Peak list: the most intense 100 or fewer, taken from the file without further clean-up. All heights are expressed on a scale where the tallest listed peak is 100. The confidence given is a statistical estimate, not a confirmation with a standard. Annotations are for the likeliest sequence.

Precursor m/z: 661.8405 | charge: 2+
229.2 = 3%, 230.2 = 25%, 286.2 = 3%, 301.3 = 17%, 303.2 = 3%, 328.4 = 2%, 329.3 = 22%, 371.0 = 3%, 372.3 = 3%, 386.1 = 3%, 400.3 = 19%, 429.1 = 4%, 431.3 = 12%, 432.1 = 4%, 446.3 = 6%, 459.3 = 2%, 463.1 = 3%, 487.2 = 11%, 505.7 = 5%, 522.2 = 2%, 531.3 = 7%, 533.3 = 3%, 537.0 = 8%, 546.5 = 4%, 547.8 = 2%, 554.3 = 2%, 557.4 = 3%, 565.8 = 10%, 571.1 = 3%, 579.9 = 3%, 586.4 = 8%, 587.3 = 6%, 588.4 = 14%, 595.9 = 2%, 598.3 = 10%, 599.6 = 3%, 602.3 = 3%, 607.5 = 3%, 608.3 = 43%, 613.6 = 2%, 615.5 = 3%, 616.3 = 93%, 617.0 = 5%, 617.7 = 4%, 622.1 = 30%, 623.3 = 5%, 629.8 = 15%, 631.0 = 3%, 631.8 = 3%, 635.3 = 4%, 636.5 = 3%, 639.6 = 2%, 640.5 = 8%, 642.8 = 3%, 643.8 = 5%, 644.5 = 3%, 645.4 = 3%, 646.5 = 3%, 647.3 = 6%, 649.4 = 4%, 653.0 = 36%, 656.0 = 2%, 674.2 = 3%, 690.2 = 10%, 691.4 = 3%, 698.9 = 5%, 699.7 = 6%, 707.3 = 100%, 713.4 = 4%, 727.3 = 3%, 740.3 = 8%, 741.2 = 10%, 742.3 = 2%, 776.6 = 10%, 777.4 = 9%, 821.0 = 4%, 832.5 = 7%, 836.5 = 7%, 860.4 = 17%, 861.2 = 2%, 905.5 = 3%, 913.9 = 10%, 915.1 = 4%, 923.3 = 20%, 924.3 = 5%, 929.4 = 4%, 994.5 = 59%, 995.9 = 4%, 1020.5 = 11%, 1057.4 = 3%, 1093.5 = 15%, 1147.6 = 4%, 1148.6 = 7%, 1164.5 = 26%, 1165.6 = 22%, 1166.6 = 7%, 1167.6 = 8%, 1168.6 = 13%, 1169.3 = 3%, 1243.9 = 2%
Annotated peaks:
mz,ion
303.2,y2
463.1,y3
707.3,y5
923.3,y7
994.5,y8
329.3,b1
400.3,b2
487.2,b3
616.3,b4
713.4,b5
860.4,b6
1020.5,b7
1148.6,b8
286.2,y2-NH3
446.3,y3-NH3
690.2,y5-NH3
905.5,y7-H2O
598.3,b4-H2O
301.3,a1
372.3,a2
459.3,a3
588.4,a4
653.0,parent-H2O^2
691.4,y5-NH3+i
861.2,b6+i
924.3,y7+i
Top candidate: [TMT6plex]-VASEPFC[Carbamidomethyl]QR
Certainty: 99%
Not ruled out: n/a
Modified residues: a TMT 6/10/11-plex tag on the N-terminus and carbamidomethylation on C7
Chemical formula: C54[13C]4H92N15[15N]O17S
Calculated monoisotopic mass: 1321.6652 Da
Precursor mass error: +1.0 ppm
Matched intensity: 50%
Backbone bonds with an ion: 8 of 8
Protein match: Uncharacterized protein (PAPYR_1802, A0ABQ8US66)
Taxon: Paratrimastix pyriformis
Stretches of unproven order: none

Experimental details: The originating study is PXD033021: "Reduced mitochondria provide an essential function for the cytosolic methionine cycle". This sample is of Paratrimastix pyriformis origin. Experimental condition: material: cells; tmt channels: differential centrifugation subcellular fractions (LOPIT). The proteins had been digested by trypsin. Instrument and fragmentation method: Orbitrap Fusion, CID. Fragment tolerance: 0.5 m/z.